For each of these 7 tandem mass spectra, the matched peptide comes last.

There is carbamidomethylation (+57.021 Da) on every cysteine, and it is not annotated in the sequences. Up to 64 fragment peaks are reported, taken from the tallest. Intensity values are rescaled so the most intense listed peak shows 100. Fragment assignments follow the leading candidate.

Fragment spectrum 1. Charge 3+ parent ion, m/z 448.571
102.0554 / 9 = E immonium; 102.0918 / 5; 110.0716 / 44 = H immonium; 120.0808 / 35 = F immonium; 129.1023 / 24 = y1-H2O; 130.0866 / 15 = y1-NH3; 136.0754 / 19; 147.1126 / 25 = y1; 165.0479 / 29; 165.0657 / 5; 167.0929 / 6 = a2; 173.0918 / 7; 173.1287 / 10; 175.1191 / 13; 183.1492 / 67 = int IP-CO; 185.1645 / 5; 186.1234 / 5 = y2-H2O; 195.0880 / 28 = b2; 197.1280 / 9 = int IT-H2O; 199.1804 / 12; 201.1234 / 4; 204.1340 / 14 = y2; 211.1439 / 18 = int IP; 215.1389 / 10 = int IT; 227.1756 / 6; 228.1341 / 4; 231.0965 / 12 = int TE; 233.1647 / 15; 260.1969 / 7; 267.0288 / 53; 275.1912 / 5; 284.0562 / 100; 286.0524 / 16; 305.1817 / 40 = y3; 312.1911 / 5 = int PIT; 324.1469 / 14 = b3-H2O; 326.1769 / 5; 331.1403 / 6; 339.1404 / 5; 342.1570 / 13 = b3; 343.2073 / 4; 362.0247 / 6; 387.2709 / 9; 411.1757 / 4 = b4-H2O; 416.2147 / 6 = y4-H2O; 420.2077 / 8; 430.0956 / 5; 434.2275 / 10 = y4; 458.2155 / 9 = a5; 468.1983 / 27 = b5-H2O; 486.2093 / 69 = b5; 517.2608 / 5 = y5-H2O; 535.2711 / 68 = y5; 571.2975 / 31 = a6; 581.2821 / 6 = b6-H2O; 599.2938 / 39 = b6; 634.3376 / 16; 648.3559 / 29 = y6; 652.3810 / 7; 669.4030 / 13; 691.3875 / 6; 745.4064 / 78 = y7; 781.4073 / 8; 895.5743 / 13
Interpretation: HGFSGIPITETGK (0.99)
Calculated mass: 1342.6881 Da
Matched intensity: 65%
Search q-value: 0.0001
Organism: Danio rerio
Order not fixed by the main ion series: H1-G2, S4-G5

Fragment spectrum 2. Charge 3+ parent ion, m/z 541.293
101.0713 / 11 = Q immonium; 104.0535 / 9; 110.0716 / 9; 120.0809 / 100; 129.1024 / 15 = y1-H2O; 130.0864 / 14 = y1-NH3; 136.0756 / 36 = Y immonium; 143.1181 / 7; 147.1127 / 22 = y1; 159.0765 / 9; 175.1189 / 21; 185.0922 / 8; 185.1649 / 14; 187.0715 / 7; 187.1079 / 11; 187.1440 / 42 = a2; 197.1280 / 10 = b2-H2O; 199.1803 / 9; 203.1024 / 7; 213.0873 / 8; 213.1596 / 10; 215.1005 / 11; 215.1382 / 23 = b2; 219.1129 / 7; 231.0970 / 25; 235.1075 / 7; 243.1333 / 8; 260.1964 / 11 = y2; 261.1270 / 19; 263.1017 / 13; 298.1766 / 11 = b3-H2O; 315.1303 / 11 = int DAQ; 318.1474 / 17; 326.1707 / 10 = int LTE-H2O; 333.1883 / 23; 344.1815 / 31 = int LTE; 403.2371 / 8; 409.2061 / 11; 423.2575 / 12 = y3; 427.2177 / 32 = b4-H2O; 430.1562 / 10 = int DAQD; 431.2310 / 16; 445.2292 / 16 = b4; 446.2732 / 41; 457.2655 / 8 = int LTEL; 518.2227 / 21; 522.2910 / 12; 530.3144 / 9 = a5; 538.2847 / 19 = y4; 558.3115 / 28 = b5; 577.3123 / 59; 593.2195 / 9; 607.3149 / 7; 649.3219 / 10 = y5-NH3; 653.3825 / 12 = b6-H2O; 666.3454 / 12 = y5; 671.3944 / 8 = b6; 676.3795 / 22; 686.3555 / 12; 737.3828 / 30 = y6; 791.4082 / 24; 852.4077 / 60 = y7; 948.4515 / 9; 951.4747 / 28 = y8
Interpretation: TLTELIVDAQDYIK (0.99)
Calculated mass: 1620.8611 Da
Matched intensity: 47%
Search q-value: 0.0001
Organism: Danio rerio
Order not fixed by the main ion series: T1-L2, T3-E4

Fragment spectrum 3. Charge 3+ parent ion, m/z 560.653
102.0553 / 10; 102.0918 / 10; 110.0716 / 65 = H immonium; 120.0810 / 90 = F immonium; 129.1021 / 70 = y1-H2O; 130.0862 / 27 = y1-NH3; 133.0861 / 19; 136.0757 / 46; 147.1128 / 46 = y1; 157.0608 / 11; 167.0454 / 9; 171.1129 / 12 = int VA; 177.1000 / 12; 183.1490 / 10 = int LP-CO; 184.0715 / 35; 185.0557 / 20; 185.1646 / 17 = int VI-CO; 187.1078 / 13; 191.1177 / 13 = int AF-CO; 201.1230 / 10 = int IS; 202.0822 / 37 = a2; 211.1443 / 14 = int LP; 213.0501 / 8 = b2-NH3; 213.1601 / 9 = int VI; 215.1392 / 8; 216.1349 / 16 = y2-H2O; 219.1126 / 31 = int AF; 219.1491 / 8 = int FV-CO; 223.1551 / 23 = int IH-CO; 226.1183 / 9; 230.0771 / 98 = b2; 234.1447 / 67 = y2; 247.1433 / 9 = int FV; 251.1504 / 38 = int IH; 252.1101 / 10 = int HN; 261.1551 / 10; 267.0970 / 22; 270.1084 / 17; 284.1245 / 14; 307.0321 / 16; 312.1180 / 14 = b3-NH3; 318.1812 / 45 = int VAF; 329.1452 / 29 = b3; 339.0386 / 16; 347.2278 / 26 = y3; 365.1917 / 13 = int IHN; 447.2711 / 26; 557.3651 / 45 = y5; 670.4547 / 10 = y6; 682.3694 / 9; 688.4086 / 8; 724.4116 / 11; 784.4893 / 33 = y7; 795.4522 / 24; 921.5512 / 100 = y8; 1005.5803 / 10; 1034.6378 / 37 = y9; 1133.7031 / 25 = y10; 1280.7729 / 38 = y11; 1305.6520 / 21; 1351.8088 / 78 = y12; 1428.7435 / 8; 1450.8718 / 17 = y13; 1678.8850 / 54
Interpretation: NDVAFVIHNLPIISK (0.99)
Calculated mass: 1678.9406 Da
Matched intensity: 73%
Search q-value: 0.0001
Organism: Danio rerio
Order not fixed by the main ion series: N1-D2, P11-I12

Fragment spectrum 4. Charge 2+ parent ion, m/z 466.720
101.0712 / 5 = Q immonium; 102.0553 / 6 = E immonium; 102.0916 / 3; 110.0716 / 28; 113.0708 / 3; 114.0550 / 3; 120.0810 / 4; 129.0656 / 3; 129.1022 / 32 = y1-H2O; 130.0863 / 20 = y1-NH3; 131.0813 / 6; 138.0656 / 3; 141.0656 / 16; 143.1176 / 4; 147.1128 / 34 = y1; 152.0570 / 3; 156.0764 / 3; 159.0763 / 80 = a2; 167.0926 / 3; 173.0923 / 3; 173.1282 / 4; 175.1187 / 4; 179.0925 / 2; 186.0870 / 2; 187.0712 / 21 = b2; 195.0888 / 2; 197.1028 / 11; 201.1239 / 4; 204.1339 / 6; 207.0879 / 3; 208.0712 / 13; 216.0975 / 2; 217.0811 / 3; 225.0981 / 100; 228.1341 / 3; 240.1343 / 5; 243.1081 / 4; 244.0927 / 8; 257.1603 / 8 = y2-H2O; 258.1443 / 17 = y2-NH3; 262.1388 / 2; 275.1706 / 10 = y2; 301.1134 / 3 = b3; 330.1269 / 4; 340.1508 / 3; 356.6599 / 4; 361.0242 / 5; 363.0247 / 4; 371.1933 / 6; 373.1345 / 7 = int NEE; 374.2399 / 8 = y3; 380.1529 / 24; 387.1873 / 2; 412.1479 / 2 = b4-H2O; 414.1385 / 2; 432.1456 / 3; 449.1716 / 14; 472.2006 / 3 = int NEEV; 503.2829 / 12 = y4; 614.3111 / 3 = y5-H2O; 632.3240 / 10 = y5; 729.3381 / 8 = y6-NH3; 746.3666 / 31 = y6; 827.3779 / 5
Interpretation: DANEEVQK (0.99)
Calculated mass: 931.4247 Da
Matched intensity: 48%
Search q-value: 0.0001
Order not fixed by the main ion series: D1-A2

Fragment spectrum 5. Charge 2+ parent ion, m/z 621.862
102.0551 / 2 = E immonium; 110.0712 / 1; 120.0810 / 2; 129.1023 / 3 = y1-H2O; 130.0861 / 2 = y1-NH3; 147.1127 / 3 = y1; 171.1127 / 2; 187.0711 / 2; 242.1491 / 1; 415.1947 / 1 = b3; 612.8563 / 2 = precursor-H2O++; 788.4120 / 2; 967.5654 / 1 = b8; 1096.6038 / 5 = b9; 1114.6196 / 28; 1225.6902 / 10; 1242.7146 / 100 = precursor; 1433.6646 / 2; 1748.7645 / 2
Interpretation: REELRAVLEK (0.90)
Calculated mass: 1241.7092 Da
Matched intensity: 69%
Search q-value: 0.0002
Organism: Danio rerio
Order not fixed by the main ion series: R1-E3, L4-L8

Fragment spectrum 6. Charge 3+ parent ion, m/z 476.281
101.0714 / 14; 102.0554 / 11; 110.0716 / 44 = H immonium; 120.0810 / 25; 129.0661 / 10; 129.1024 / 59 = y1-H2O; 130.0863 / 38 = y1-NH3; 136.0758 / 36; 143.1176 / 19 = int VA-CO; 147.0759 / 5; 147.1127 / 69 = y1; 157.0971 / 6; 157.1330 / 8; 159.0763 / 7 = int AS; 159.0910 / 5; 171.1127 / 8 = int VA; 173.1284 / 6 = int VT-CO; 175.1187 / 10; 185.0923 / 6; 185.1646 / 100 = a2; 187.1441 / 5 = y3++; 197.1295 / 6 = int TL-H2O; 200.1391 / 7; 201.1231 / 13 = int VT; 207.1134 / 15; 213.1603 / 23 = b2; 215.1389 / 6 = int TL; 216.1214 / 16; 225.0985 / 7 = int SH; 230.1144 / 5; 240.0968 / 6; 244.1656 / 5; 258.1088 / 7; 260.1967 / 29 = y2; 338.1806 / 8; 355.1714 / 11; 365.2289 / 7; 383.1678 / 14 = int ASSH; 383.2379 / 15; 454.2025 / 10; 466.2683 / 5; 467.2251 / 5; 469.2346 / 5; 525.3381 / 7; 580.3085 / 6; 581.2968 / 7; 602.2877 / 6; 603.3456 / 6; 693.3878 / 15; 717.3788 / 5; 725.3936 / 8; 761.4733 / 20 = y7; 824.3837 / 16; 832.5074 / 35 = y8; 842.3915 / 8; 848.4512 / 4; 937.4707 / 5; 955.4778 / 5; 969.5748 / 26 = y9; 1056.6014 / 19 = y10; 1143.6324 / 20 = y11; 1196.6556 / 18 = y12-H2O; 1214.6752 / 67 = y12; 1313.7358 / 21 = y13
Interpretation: IVASSHATSVTLLK (0.99)
Calculated mass: 1425.8191 Da
Matched intensity: 65%
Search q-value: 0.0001
Organism: Danio rerio
Order not fixed by the main ion series: T8-T11

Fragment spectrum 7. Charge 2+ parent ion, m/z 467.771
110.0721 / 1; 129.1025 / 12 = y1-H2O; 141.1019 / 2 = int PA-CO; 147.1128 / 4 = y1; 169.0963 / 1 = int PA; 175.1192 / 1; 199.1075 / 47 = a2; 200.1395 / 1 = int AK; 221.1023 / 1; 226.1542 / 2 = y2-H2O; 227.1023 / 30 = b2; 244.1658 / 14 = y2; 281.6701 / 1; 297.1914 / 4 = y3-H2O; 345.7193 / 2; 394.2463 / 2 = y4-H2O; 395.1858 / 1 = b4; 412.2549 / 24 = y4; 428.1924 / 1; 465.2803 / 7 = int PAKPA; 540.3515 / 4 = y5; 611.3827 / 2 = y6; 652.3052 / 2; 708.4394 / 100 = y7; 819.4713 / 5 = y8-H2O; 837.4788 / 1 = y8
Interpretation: PEPAKPAPK (0.99)
Calculated mass: 933.5284 Da
Matched intensity: 96%
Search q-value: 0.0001
Order not fixed by the main ion series: P6-A7

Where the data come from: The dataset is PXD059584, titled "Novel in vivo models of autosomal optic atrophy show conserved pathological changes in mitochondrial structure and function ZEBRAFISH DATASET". Organism of origin: Danio rerio. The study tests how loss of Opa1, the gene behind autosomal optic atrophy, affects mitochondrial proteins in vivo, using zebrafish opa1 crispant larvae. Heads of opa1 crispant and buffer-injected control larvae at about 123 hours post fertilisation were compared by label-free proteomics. Proteolysis: trypsin. Recorded on Q Exactive. These are deconvoluted peaks, so an ion of higher charge, the precursor included, can appear at its 1+ m/z.